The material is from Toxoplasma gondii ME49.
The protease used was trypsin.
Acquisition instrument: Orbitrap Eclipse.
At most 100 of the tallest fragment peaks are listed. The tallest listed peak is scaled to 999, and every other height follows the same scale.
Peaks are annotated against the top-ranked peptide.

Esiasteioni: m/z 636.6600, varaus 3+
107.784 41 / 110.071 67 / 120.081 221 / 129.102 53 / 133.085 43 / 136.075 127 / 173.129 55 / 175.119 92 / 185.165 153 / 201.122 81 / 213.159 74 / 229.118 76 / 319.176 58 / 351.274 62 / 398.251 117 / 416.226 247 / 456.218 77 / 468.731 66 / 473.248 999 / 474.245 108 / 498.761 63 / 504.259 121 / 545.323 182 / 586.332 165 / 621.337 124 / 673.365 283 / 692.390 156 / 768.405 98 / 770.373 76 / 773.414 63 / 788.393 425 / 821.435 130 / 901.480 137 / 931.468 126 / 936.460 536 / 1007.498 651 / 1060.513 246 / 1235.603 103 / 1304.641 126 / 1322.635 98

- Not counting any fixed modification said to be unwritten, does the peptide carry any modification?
  Modifications to report: none.

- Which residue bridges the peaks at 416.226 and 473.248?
  With a residue mass of 57.021, glycine (G) matches the gap of 57.022.

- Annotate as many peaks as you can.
  175.119,y1
319.176,y3
416.226,y4
473.248,y5
586.332,y6
673.365,y7
788.393,y8
901.480,y9
398.251,b3
545.323,b4
692.390,b5
821.435,b6
936.460,b7
468.731,b7++
1007.498,b8
504.259,b8++
1235.603,b10
1322.635,b11
456.218,y5-NH3
770.373,y8-H2O
1304.641,b11-H2O
173.129,int. SL-CO
201.122,int. SL
229.118,int. LD
120.081,imm. F

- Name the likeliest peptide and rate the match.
  RLQFFEDALDSLGPSGR - almost certain

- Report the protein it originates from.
  Surface antigen repeat-containing protein (TGME49_213392, S8GRL1), residues 2168 to 2184.

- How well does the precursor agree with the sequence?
  The computed m/z is 636.6585; the error is therefore +2.3 ppm.